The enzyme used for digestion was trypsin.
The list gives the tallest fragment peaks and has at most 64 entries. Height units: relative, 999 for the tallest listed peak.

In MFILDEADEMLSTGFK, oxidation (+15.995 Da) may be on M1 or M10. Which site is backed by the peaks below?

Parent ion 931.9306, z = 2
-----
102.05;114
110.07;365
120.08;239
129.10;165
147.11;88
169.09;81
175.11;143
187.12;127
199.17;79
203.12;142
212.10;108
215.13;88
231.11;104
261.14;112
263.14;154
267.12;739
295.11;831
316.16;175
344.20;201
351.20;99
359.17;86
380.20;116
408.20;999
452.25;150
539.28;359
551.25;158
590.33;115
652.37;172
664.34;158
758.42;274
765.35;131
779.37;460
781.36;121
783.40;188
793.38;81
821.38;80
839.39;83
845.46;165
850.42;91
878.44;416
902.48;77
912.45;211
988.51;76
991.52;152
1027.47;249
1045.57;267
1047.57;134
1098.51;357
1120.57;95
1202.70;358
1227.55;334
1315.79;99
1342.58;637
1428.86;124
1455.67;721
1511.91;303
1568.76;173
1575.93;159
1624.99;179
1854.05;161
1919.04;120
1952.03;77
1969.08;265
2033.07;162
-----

site: M1 | peptide: M[Oxidation]FILDEADEMLSTGFK. The site that agrees with b2 at 295.11, b3 at 408.20 and y13 at 1455.67 is M1 and not M10.

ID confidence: 99%
Annotation: 408.20 b3 | 295.11 b2 | 267.12 a2 | 1455.67 y13 | 1342.58 y12 | 539.28 y5 | 1098.51 y10 | 1227.55 y11 | 1027.47 y9 | 120.08 immonium F | 912.45 y8 | 344.20 b3-CH4SO | 783.40 y7 | 1568.76 y14 | 652.37 y6 | 452.25 y4 | 765.35 b6 | 380.20 a3 | 102.05 immonium E | 231.11 b2-CH4SO | 351.20 y3